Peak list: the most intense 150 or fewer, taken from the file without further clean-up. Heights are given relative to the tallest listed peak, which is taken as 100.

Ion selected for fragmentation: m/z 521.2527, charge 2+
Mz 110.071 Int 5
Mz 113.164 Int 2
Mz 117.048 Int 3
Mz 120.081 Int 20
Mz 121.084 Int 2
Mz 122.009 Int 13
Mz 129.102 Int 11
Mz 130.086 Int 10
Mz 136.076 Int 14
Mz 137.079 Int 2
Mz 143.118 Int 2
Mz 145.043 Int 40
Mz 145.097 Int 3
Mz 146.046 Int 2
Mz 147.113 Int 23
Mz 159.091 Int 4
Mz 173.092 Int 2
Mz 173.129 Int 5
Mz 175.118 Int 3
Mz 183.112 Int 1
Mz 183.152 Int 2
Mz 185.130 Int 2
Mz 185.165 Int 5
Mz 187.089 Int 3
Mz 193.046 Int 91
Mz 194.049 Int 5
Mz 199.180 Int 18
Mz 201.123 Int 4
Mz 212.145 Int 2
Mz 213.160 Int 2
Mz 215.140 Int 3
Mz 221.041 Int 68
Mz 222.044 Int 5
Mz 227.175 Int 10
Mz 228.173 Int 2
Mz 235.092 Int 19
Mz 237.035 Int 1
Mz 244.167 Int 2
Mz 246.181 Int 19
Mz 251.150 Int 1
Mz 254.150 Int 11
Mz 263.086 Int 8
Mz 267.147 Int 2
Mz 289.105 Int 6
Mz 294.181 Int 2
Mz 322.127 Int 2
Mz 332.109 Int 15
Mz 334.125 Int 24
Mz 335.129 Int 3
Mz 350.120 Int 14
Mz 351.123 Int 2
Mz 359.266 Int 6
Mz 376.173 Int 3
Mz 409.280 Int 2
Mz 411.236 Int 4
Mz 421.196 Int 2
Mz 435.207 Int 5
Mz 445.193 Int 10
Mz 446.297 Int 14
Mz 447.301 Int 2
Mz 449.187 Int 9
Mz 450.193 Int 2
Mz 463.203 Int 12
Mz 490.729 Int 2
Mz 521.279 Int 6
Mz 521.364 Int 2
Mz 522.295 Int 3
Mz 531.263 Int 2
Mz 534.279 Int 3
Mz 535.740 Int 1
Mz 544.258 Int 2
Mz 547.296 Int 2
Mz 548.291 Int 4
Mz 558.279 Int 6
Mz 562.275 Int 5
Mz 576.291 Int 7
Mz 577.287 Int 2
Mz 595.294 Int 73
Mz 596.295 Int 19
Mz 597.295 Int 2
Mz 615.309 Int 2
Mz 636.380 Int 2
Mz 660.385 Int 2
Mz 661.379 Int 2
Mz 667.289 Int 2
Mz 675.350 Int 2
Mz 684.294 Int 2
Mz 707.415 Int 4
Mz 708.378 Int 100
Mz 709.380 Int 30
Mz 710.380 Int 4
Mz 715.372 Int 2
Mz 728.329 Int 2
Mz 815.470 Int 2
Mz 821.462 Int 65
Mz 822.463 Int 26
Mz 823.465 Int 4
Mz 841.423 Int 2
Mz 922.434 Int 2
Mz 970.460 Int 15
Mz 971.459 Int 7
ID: AC[Methylthio]LLC[Methylthio]SLVK 0.99
Mods: methylthio (MMTS) blocking on C2 and methylthio (MMTS) blocking on C5 | Elemental formula: C43H80N10O11S4 | Calculated mass: 1040.4891 Da | Precursor mass error: +1.7 ppm | Matched intensity: 76% | Bond coverage: 8 of 8 | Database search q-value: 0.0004 | Measured neutral mass: 1040.491 Da
Annotation: 129.102 (y1-H2O); 130.086 (y1-NH3); 147.113 (y1); 173.129 (internal-SL-CO); 183.112 (internal-SL-H2O); 185.165 (internal-LV-CO); 193.046 (a2); 194.049 (a2 isotope); 199.180 (internal-LL-CO); 201.123 (internal-SL); 213.160 (internal-LV); 215.140 (y4-NH3++); 221.041 (b2); 222.044 (b2 isotope); 227.175 (internal-LL); 235.092 (internal-C[Methylthio]L-CO); 237.035 (internal-C[Methylthio]S); 246.181 (y2); 263.086 (internal-C[Methylthio]L); 332.109 (internal-LC[Methylthio]S-H2O); 334.125 (b3); 335.129 (b3 isotope); 350.120 (internal-LC[Methylthio]S); 351.123 (internal-LC[Methylthio]S isotope); 359.266 (y3); 376.173 (internal-C[Methylthio]LL); 411.236 (y7++); 446.297 (y4); 447.301 (y4 isotope); 449.187 (internal-C[Methylthio]SLV); 450.193 (internal-C[Methylthio]SLV isotope); 463.203 (internal-LLC[Methylthio]S); 577.287 (y5-H2O); 595.294 (y5); 596.295 (y5 isotope); 597.295 (y5 2nd isotope); 708.378 (y6); 709.380 (y6 isotope); 710.380 (y6 2nd isotope); 821.462 (y7); 822.463 (y7 isotope); 823.465 (y7 2nd isotope); 970.460 (y8); 971.459 (y8 isotope)

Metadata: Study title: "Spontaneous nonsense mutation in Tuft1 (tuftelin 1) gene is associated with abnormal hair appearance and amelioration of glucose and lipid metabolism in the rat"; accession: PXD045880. The origin of the sample is Rattus norvegicus. Recorded for this sample: strain: BXH6 recombinant inbred; material: liver; genotype: Tuft1 nonsense mutant. The digestion used trypsin. Instrument and fragmentation method: Orbitrap Exploris 480, HCD.